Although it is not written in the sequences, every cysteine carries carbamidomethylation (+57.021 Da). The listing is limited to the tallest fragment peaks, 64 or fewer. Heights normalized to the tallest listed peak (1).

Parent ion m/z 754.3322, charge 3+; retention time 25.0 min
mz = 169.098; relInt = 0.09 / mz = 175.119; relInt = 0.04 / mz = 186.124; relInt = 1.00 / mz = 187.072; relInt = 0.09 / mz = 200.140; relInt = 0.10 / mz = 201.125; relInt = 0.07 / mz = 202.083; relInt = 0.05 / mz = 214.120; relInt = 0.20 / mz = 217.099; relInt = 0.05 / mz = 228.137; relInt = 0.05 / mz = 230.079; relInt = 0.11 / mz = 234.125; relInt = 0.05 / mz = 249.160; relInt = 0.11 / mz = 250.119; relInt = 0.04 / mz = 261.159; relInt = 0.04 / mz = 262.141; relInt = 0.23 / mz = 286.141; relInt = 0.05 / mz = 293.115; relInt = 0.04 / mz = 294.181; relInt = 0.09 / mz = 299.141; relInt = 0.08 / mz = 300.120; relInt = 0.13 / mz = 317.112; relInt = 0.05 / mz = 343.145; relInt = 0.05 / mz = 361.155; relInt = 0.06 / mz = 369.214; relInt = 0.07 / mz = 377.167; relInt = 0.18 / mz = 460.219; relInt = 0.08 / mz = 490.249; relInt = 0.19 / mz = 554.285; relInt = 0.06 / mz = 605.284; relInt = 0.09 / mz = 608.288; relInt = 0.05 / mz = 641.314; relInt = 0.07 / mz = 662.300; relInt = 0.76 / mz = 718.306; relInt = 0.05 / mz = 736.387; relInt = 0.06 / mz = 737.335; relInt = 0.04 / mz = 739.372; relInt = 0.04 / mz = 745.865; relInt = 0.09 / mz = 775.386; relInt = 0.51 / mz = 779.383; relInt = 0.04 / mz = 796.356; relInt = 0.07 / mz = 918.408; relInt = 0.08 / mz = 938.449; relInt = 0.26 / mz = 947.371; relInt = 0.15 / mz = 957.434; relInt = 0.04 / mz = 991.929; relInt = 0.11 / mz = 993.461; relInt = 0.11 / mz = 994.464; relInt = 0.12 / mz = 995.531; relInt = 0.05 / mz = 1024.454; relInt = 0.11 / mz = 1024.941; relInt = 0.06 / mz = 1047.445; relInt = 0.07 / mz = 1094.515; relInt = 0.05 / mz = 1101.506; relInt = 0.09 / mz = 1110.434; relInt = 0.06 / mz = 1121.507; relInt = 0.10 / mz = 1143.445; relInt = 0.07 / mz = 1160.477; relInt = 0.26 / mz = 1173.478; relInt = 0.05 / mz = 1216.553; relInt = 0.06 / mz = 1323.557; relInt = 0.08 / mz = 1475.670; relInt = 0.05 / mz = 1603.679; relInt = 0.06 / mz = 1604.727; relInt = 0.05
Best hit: NVNDSKEEEDYYIGDIDDK
Estimated confidence: firm, 99%
Elemental formula: C95H141N23O41
Explained intensity: 61%
Cleavages seen: 11 of 18
Peak annotations:
m/z 262.14: y2
m/z 377.17: y3
m/z 490.25: y4
m/z 605.28: y5
m/z 662.30: y6
m/z 775.39: y7
m/z 938.45: y8
m/z 1101.51: y9
m/z 1216.55: y10
m/z 1603.68: y13
m/z 1024.45: y17^2
m/z 214.12: b2
m/z 1160.48: b10
m/z 1323.56: b11
m/z 1143.45: b10-NH3
m/z 991.93: b17-NH3^2
m/z 186.12: a2
m/z 202.08: internal ND-CO
m/z 230.08: internal ND
m/z 286.14: internal IGD
m/z 317.11: internal NDS

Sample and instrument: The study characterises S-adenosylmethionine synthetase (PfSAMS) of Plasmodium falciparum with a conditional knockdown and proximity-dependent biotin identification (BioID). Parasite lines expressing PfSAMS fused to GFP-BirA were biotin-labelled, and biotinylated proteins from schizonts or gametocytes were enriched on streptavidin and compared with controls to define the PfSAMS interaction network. The sample: organism: Plasmodium falciparum; strain: NF54; extract: streptavidin pull-down of biotinylated proteins; method: nanoLC-MS/MS Orbitrap Exploris 480 DDA positive mode. Protease: trypsin. Fragmentation | HCD.